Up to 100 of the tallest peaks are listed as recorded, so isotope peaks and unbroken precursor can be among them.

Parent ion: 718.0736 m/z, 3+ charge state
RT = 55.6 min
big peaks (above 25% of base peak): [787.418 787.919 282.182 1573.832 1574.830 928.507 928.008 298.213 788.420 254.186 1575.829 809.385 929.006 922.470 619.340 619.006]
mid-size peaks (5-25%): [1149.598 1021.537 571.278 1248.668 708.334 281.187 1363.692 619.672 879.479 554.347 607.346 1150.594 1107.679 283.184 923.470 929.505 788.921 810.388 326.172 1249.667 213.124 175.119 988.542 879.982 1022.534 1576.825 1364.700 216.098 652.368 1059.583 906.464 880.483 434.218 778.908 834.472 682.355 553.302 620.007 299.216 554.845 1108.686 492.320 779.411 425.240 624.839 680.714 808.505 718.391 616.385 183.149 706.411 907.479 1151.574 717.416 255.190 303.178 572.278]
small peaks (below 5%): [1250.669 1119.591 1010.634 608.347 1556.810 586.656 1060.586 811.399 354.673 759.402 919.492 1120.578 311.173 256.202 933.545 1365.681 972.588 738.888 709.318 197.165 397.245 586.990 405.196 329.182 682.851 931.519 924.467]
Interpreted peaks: 175.119 y1 +R, 303.178 y2 +Q, 434.218 y3 +M, 571.278 y4 +H, 708.334 y5 +H, 354.673 y5^2, 809.385 y6 +T, 405.196 y6^2, 922.470 y7 +I, 1021.537 y8 +V, 1149.598 y9 +Q, 1248.668 y10 +V, 624.839 y10^2, 1363.692 y11 +D, 682.355 y11^2, 738.888 y12^2 +I, 1573.832 y13 +P, 787.418 y13^2, 879.479 y14^2 +K[+56.0262], 586.656 y14^3, 928.008 y15^2 +P, 619.006 y15^3, 298.213 b2 +LK[+56.0262], 1556.810 y13-NH3, 778.908 y13-NH3^2, 919.492 y15-NH3^2, 281.187 b2-NH3, 254.186 int(K[+56.0262]P-CO), 282.182 int(K[+56.0262]P), 326.172 int(PID), 425.240 int(PIDV), 492.320 int(PK[+56.0262]PI), 553.302 int(PIDVQ), 607.346 int(PK[+56.0262]PID), 652.368 int(PIDVQV), 706.411 int(PK[+56.0262]PIDV), 255.190 int(K[+56.0262]P-CO) iso1, 283.184 int(K[+56.0262]P) iso1, 299.216 b2 iso1, 572.278 y4 iso1, 586.990 y14^3 iso1, 608.347 int(PK[+56.0262]PID) iso1, 619.340 y15^3 iso1, 619.672 y15^3 iso2, 620.007 y15^3 iso3, 682.851 y11^2 iso1, 779.411 y13-NH3^2 iso1, 787.919 y13^2 iso1, 788.420 y13^2 iso2, 788.921 y13^2 iso3, 810.388 y6 iso1, 879.982 y14^2 iso1, 880.483 y14^2 iso2, 923.470 y7 iso1, 924.467 y7 iso2, 928.507 y15^2 iso1, 929.006 y15^2 iso2, 929.505 y15^2 iso3, 1022.534 y8 iso1, 1150.594 y9 iso1, 1249.667 y10 iso1, 1250.669 y10 iso2, 1364.700 y11 iso1, 1574.830 y13 iso1, 1575.829 y13 iso2, 1576.825 y13 iso3
Peptide: LK[+56.0262]PK[+56.0262]PIDVQVITHHMQR - 0.90
Modified residues: propionylation on K2 and propionylation on K4 | Elemental formula: C97H162N28O25S | Precursor error: +0.1 ppm | Matched intensity: 86% | Protein: Actin-related protein 3 (ACTR3, P61158) | Location: 358-374 | Observed mass: 2151.199 Da

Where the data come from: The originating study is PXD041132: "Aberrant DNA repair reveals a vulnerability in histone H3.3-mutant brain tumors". The sample derives from Homo sapiens. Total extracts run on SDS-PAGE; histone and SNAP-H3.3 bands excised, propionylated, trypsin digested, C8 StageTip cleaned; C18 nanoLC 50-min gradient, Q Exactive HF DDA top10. Conditions of this sample: strain: U2OS; material: cells (histone gel bands from total extract). Proteolysis: trypsin. Instrument: Q Exactive HF (fragmentation by HCD).